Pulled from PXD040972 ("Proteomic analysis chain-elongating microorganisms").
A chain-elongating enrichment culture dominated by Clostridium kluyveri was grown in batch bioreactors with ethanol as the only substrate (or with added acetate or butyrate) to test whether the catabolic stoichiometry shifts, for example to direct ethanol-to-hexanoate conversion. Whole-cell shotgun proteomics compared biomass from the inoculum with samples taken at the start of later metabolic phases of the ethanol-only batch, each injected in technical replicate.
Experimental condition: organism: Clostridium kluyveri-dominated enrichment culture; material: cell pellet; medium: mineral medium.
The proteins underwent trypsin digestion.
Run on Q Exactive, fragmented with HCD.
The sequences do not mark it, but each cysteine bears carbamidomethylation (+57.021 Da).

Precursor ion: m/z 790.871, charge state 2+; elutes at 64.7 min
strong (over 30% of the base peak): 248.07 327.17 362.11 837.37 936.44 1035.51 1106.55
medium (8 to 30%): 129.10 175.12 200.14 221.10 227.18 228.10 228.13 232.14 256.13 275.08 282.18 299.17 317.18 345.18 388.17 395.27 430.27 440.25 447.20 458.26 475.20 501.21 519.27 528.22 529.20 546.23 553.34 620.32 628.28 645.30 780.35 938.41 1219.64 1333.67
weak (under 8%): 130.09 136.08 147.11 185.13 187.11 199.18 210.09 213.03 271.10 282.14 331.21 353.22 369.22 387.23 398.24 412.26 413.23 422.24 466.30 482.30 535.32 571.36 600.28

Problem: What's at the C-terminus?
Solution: R = arginine.

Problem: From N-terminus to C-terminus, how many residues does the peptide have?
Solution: Residue count: 15.

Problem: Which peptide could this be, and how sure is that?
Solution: SCNLAVVGCTGMVGR, probability 99%

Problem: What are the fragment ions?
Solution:
y1+	175.12
y2+	232.14
y3+	331.21
y5+	519.27
y6+	620.32
y7+	780.35
y8+	837.37
y9+	936.44
y10+	1035.51
y11+	1106.55
y12+	1219.64
y13+	1333.67
b2+	248.07
b3+	362.11
b4+	475.20
b5+	546.23
b6+	645.30
b5-H2O+	528.22
b5-NH3+	529.20
b6-NH3+	628.28
a4+	447.20
LA internal	185.13
NL-CO internal	200.14
NL internal	228.13
CN internal	275.08
NLA internal	299.17
CNL internal	388.17
NLAV internal	398.24

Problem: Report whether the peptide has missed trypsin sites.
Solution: No missed sites.

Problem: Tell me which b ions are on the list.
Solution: b2, b3, b4, b5 and b6.